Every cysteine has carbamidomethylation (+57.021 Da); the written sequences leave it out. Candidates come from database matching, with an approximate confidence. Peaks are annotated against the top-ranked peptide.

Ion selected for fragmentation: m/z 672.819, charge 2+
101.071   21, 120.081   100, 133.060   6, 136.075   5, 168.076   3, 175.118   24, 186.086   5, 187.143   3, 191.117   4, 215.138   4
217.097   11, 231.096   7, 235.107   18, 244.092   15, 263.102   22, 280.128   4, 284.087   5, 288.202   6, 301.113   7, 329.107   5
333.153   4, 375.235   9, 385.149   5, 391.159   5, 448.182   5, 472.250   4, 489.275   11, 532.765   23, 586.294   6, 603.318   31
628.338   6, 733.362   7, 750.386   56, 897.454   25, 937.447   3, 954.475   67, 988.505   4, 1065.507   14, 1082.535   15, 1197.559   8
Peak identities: 175.118 y1 +R, 288.202 y2 +I, 375.235 y3 +S, 489.275 y4 +N, 603.318 y5 +N, 750.386 y6 +F, 897.454 y7 +F, 954.475 y8 +G, 1082.535 y9 +Q, 1197.559 y10 +D, 263.102 b2 +FD, 391.159 b3 +Q, 448.182 b4 +G, 472.250 y4-NH3, 586.294 y5-NH3, 733.362 y6-NH3, 937.447 y8-NH3, 1065.507 y9-NH3, 532.765 y9-H2O²⁺, 235.107 a2, 186.086 internal-QG, 244.092 internal-DQ, 301.113 internal-DQG, 333.153 internal-QGF, 101.071 imm Q, 120.081 imm F
Rank 1: FDQGFFNNSIR (confidence 0.99)
Modified residues: none; Share of listed intensity explained: 88%; Bond coverage: 10 of 10; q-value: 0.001; Protein match: Translocase of outer mitochondrial membrane (tom40, Q76P15); Residues: 123-133; Species: Dictyostelium discoideum

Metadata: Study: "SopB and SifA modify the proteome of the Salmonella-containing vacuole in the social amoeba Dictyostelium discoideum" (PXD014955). Species listed for the study: Dictyostelium discoideum and Salmonella enterica subsp. enterica serovar Typhimurium str. 14028S. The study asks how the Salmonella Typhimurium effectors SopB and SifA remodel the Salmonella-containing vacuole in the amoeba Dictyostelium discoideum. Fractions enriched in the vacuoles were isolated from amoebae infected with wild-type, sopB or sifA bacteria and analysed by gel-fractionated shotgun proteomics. Sample conditions: fraction: gel slice 7. Digestion enzyme: trypsin. Instrument: Q Exactive (fragmentation by HCD).